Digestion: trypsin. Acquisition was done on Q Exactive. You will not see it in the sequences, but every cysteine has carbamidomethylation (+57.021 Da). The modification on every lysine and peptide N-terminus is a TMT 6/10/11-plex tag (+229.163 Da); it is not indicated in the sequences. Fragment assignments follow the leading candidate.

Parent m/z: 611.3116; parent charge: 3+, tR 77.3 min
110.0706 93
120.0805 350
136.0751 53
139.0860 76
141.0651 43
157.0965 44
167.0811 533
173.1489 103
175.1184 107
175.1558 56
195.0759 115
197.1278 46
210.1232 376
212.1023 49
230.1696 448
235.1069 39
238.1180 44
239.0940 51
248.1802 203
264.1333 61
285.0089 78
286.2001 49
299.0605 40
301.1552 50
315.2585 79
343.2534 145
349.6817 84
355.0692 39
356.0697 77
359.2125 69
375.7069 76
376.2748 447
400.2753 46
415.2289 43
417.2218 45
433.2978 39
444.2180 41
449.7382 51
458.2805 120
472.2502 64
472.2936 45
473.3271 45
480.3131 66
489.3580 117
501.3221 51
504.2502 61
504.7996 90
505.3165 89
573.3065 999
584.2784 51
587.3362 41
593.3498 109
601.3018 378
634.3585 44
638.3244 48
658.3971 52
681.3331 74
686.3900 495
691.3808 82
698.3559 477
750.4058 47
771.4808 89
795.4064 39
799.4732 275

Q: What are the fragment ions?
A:
175.1184	y1
230.1696	cleaved tag
301.1552	y7++
315.2585	a1
343.2534	b1
349.6817	y8++
417.2218	y5
458.2805	b2
504.2502	y6
573.3065	b3
584.2784	y7-NH3
601.3018	y7
658.3971	a4
681.3331	y8-NH3
686.3900	b4
698.3559	y8
771.4808	a5
795.4064	y9
799.4732	b5

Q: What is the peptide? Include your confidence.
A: LDDLLAS[+79.9663]PPPSGGGAR
ID confidence: 99%

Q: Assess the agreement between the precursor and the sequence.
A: Theoretical m/z 611.3099; mass error +2.7 ppm.

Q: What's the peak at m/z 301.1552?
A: The peak at m/z 301.1552 is assigned to y7++, which represents the last 7 residues (PSGGGAR), charge 2+.

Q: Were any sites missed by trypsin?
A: No site was missed.